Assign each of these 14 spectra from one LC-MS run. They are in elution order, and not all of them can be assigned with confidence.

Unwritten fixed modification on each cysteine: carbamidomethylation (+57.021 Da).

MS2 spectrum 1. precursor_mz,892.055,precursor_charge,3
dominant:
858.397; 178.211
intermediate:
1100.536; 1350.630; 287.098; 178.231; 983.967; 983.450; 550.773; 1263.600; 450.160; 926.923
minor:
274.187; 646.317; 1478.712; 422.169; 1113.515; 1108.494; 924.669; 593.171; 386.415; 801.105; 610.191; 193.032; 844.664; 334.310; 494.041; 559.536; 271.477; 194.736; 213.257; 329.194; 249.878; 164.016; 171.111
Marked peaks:
ion	m/z
y2 +VR	274.187
y5 +ENE	646.317
y7 +PD	858.397
y8 +K(gg)	1100.536
y8++	550.773
y9 +Y	1263.600
y10 +S	1350.630
y11 +Q	1478.712
y14++ +QMD	926.923
y15++ +L	983.450
b3 +N(deam)GN	287.098
b4 +Y	450.160
b5 +C	610.191
b5-NH3	593.171
a4	422.169
Top candidate: N(deam)GNYCVLQMDQSYK(gg)PDENEVR 70%; or NGN(deam)YCVLQMDQSYK(gg)PDENEVR 20%
From protein: Bifunctional purine biosynthesis protein ATIC (ATIC, P31939)
Position in protein: 359-379
Organism: Homo sapiens

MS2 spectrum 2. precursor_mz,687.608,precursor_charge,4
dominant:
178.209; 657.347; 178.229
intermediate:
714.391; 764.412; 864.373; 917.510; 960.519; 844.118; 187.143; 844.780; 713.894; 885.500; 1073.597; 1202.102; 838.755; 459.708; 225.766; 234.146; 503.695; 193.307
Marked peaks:
ion	m/z
y2 +SK	234.146
y12++	657.347
y13++ +L	713.894
y14++ +T	764.412
y15++ +K(gg)	885.500
y21+++	844.118
b7	864.373
y13++ isotope	714.391
Top candidate: TDFKEQDIK(gg)TLPSHLCTSALLSK isolated at M+1 85%; or something unlisted 15%
Share of listed intensity explained: 39%
From protein: E3 ubiquitin-protein ligase listerin (LTN1, O94822)
Position in protein: 984-1006
Organism: Homo sapiens
Stretches of unproven order: T1-D2, F3-D7, P12-L21, S22-K23

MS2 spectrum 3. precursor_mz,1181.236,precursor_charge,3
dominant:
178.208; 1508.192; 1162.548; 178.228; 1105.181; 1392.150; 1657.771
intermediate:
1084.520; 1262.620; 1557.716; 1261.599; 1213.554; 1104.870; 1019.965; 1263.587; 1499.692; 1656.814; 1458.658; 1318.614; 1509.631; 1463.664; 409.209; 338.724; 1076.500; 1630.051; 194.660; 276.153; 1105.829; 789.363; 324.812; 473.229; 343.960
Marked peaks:
ion	m/z
y2 +EK	276.153
y9	1162.548
y10 +V	1261.599
y12 +SD	1463.664
y17++	1019.965
y21++	1262.620
y23++ +MQ	1392.150
y25++ +TM	1508.192
y26++ +V	1557.716
y25-NH3++	1499.692
b4-H2O	409.209
Top candidate: IDPTVTMMQVEEKPDVTYSDVGGCK(gg)EQIEK isolated at M+1 85%; or something unlisted 15%
Share of listed intensity explained: 39%
From protein: 26S proteasome regulatory subunit 7 (PSMC2, P35998)
Position in protein: 157-186
Organism: Homo sapiens
Stretches of unproven order: I1-T4, T6-M7, M8-Q9, V10-K13, P14-Y18, S19-D20, G22-I28, E29-K30

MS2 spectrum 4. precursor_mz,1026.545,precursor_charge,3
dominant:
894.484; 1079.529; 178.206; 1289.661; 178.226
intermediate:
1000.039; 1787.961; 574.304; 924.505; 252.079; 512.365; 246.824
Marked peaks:
ion	m/z
y14	1787.961
y14++	894.484
b12	1079.529
b14 +PL	1289.661
Top candidate: MHGGGPTVTAGLPLPK(gg)AYIQENLELVEK isolated at M+1 55%; or something unlisted 45%

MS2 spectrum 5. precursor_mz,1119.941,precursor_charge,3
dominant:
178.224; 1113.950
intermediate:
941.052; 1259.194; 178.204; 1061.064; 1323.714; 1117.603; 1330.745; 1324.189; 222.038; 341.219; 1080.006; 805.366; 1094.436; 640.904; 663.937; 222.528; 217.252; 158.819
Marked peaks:
ion	m/z
y3 +PPK	341.219
y17++	1061.064
y18++ +L	1117.603
y21++ +AIV	1259.194
y22++ +E	1323.714
p-NH3+++	1113.950
Top candidate: QIQELVEAIVLPMNHK(gg)EKFENLGIQPPK isolated at M+1 30%; or QIQELVEAIVLPMNHKEK(gg)FENLGIQPPK isolated at M+1 30%; or something unlisted 40%
Localization is not certain.

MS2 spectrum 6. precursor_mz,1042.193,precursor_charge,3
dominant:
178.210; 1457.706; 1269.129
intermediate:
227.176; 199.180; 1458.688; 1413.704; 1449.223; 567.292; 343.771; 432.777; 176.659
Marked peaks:
ion	m/z
y5	567.292
y12	1457.706
y21++	1269.129
y24++ +SSD	1413.704
y25++ +A	1449.223
b2 +LL	227.176
a2	199.180
Top candidate: LLASSDPLAQIAEDK(gg)PYAELWMGTHPR isolated at M+1 60%; or something unlisted 40%

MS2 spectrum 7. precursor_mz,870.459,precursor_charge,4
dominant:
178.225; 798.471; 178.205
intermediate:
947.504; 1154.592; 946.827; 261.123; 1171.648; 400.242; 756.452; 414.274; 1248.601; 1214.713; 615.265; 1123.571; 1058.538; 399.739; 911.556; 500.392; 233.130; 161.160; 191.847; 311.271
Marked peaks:
ion	m/z
y4	414.274
y8	798.471
y8++	399.739
y9 +L	911.556
b7	756.452
b10 +GNM	1058.538
y8++ isotope	400.242
Top candidate: KMAAQIIGNMYSLTDQK(gg)DLAPYLPSVTPGLK isolated at M+1 55%; or something unlisted 45%

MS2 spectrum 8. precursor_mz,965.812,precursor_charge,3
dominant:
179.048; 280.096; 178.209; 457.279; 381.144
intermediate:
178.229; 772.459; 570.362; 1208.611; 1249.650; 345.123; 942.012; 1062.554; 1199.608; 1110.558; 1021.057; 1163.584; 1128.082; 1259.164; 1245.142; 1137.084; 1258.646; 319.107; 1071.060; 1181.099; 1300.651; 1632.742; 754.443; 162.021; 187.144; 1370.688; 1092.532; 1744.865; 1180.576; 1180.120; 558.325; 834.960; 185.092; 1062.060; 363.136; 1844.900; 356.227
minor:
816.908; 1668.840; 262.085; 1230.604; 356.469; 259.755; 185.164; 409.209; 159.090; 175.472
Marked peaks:
ion	m/z
y1 +C	179.048
y2 +T	280.096
y3 +T	381.144
b3 +TLK(gg)	457.279
b4 +L	570.362
b6 +TT	772.459
b19++	1071.060
b21++ +MS	1180.120
b22++ +G	1208.611
y2-H2O	262.085
y3-H2O	363.136
b6-H2O	754.443
b19-H2O++	1062.060
b19-NH3++	1062.554
b20-NH3++	1128.082
b22-H2O++	1199.608
b23-NH3++	1249.650
a2	187.144
internal LK(gg)	356.227
internal K(gg)LTT	558.325
Top candidate: TLK(gg)LTTPTYGDLNHLVSATMSGVTTC 90%
Share of listed intensity explained: 54%
Stretches of unproven order: T1-K3, P7-T19, M20-S21

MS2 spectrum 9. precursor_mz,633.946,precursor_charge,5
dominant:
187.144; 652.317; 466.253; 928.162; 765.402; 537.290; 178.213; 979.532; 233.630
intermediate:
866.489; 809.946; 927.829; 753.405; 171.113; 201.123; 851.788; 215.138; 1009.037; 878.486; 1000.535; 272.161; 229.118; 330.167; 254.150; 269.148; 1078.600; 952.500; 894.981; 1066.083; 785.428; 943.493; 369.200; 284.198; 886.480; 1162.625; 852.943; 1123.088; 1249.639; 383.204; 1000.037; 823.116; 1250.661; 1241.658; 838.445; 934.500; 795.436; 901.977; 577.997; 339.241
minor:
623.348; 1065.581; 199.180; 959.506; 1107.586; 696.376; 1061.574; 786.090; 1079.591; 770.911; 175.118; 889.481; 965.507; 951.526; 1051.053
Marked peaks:
ion	m/z
y1 +R	175.118
y3 +GH	369.200
y4 +P	466.253
y4++	233.630
y5 +A	537.290
y5++	269.148
y6 +D	652.317
y7 +I	765.402
y7++	383.204
y8 +I	878.486
y9 +T	979.532
y10 +V	1078.600
y11 +Y	1241.658
y21+++	851.788
y22+++ +I	889.481
y23+++ +D	927.829
b2 +GI	171.113
b3 +T	272.161
y10-NH3	1061.574
b3-H2O	254.150
internal IT-CO	187.144
internal IS	201.123
internal IT	215.138
internal ID	229.118
internal TID	330.167
y23+++ isotope	928.162
Top candidate: GITIDISLWK(me3)FETSKYYVTIIDAPGHR 40%; or GITIDISLWKFETSK(me3)YYVTIIDAPGHR 40%; or something unlisted 20%
Localization is not certain.

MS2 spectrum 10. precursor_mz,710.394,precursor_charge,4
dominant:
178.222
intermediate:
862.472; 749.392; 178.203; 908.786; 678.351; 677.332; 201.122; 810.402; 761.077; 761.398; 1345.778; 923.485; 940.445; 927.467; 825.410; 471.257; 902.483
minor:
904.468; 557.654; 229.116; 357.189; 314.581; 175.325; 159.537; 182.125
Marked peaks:
ion	m/z
y6	678.351
y7 +A	749.392
y8 +L	862.472
b2 +DL	229.116
b3 +K(gg)	471.257
b6 +PQN	810.402
b7 +L	923.485
a2	201.122
Top candidate: DLK(gg)PQNLLINTEGAIK(gg)LADFGLAR 40%; or something unlisted 60%

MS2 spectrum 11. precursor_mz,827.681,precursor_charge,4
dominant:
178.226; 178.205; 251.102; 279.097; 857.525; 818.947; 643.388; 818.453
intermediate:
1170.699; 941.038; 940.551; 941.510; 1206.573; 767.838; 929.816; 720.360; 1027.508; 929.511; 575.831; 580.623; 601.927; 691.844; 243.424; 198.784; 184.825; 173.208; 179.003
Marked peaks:
ion	m/z
y6	643.388
y8 +TI	857.525
y10 +AK(gg)	1170.699
y17++	940.551
y25+++	929.816
b2 +DY	279.097
a2	251.102
Top candidate: DYIQSTMETEKTPQGLSNLAK(gg)TIGQVLAR isolated at M+1 60%; or something unlisted 40%

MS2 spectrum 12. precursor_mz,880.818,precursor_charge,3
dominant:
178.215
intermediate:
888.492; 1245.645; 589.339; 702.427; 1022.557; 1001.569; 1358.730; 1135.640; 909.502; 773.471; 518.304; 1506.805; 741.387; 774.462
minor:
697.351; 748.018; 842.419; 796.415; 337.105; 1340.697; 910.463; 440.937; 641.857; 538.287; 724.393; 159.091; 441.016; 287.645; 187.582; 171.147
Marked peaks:
ion	m/z
y3 +TK(gg)R	518.304
y4 +A	589.339
y5 +I	702.427
y6 +A	773.471
y7 +D	888.492
y8 +I	1001.569
y10 +DE	1245.645
y11 +I	1358.730
b6	741.387
b9 +PAI	1022.557
b10 +I	1135.640
b11++ +F	641.857
y11-H2O	1340.697
Top candidate: LAK(gg)ENAPAIIFIDEIDAIATK(gg)R 85%; or something unlisted 15%
Share of listed intensity explained: 44%
From protein: 26S proteasome regulatory subunit 6B (PSMC4, P43686)
Position in protein: 253-274
Organism: Homo sapiens
Stretches of unproven order: L1-A6, P7-I9, D13-E14, T20-R22

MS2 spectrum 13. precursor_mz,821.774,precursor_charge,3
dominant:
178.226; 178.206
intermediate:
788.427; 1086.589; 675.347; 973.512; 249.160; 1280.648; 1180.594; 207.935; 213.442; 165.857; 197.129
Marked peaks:
ion	m/z
y6	675.347
y7 +L	788.427
y9 +NA	973.512
y10 +I	1086.589
b9	1180.594
a2	249.160
Top candidate: YITK(gg)GNLFEPVINALLDNGTR isolated at M+1 90%
Share of listed intensity explained: 30%
From protein: Serine/threonine-protein phosphatase 4 regulatory subunit 3B (PPP4R3B, Q5MIZ7)
Position in protein: 608-628
Organism: Homo sapiens
Stretches of unproven order: Y1-E9, P10-V11, N13-A14, L16-R21

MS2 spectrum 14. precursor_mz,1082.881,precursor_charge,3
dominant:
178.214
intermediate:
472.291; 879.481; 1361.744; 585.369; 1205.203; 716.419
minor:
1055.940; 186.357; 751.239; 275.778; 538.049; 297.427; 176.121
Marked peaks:
ion	m/z
y4	472.291
y5 +I	585.369
y7 +YM	879.481
y11	1361.744
b6	716.419
Top candidate: GFVGLK(gg)NAGATCYMNSVIQQLYMIPSIR isolated at M+1 60%; or something unlisted 40%

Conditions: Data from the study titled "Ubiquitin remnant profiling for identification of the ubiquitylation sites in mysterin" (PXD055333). The sample under study is from Homo sapiens. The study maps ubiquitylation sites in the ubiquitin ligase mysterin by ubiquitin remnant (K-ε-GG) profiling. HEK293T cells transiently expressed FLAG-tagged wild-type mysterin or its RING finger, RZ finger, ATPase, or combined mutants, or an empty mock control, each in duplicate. The sample: strain: HEK293T; material: cells; genotype: mysterin RING finger mutant (H4014N) overexpression; extract: K-ε-GG ubiquitin remnant peptide enrichment. Digestion protease: trypsin. Acquisition: HCD on Orbitrap Fusion Lumos.